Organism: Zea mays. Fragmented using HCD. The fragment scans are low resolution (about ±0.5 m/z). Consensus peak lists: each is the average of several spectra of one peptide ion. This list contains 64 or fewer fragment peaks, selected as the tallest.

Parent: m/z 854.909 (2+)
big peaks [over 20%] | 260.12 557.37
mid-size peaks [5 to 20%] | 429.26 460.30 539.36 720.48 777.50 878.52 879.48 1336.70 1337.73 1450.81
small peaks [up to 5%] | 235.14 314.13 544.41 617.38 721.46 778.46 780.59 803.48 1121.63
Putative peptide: MQLSEELTGYPPTDK [99%]
Molecular formula: C74H117N17O27S | Theoretical neutral mass: 1707.8026 Da | Cleavages seen: 6 of 14
Marked peaks:
| m/z | ion |
|---|---|
| 260.12 | b2 |
| 460.30 | b4 or y4 |
| 539.36 | y5-H2O |
| 557.37 | y5 |
| 720.48 | y6 |
| 721.46 | y6 M+1 |
| 777.50 | y7 |
| 778.46 | y7 M+1 |
| 780.59 | y14-H2O++ |
| 803.48 | a7 |
| 878.52 | y8 |
| 879.48 | y8 M+1 |
| 1336.70 | y12 |
| 1337.73 | y12 M+1 |